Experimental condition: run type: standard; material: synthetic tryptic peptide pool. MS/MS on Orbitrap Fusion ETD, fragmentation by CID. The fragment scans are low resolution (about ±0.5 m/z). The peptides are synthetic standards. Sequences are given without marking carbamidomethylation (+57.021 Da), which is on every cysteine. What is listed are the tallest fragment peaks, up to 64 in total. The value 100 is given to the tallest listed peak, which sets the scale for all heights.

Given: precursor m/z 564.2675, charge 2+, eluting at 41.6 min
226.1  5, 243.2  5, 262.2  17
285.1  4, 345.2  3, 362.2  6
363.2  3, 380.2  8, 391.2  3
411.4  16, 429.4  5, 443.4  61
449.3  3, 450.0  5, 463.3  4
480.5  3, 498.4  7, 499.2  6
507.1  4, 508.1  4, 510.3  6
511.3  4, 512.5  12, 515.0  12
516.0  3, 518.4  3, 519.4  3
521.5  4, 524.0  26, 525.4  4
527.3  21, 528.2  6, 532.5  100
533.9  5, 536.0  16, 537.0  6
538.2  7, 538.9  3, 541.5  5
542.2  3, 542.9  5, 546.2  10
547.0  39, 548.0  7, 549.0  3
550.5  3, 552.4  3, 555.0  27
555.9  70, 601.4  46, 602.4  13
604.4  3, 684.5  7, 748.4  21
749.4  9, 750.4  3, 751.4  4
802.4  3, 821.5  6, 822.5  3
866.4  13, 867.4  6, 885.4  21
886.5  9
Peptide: NQHM(+15.99)PLESR (almost certain)
Modified residues: oxidation on M4
Theoretical neutral mass: 1126.5189 Da
Neutral mass: 1126.520 Da
Stretches of unproven order: N1-Q2, P5-L6, S8-R9
Interpreted peaks: y7^2 at 443.4, y5 at 601.4, y6 at 748.4, b4 at 527.3, y7 at 885.4, y2 at 262.2, y5 13C at 602.4, b7 at 866.4, y6 13C at 749.4, y7 13C at 886.5, b3 at 380.2, b3-H2O at 362.2, b4-NH3 at 510.3, b4 13C at 528.2, b2 at 243.2, b2-NH3 at 226.1, y3 at 391.2